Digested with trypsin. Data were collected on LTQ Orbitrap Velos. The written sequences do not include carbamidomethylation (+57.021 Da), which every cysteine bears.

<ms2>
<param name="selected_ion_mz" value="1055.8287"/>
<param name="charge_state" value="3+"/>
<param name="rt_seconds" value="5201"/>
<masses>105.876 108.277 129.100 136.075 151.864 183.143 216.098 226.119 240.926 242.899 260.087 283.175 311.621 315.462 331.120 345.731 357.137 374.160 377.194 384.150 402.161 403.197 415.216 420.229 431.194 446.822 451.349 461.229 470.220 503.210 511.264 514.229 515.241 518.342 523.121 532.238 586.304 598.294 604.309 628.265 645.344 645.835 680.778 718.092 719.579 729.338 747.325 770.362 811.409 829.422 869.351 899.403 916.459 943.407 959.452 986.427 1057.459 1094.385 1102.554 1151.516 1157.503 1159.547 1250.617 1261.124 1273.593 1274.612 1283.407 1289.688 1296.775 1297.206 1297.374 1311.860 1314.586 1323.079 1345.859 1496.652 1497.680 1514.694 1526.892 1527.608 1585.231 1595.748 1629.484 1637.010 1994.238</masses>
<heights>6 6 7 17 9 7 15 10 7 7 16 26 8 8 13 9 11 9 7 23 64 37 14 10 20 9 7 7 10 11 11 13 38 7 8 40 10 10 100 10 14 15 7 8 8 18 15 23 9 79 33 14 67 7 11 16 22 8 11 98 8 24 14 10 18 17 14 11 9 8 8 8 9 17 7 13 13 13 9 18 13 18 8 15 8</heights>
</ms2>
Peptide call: [-17.0265]-QGYVTNTGEISGSITCLQNGWSPQPSCIK
Confidence: good, 90%
Modified residues: cyclisation to pyroglutamate on the N-terminus | Molecular formula: C135H209N37O47S2 | Calculated monoisotopic mass: 3164.4543 Da | Error: +3.1 ppm | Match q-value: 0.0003 | Observed mass: 3164.464 Da
Peak labels:
136.075: Imm-Y
402.161: internal NTGE
403.197: y3-NH3
415.216: y7++
420.229: y3
431.194: b4
514.229: b5-H2O
532.238: b5
586.304: y5-H2O
604.309: y5
628.265: b6-H2O
747.325: b7
811.409: y7-H2O
829.422: y7
916.459: y8
1102.554: y9
1159.547: y10
1273.593: y11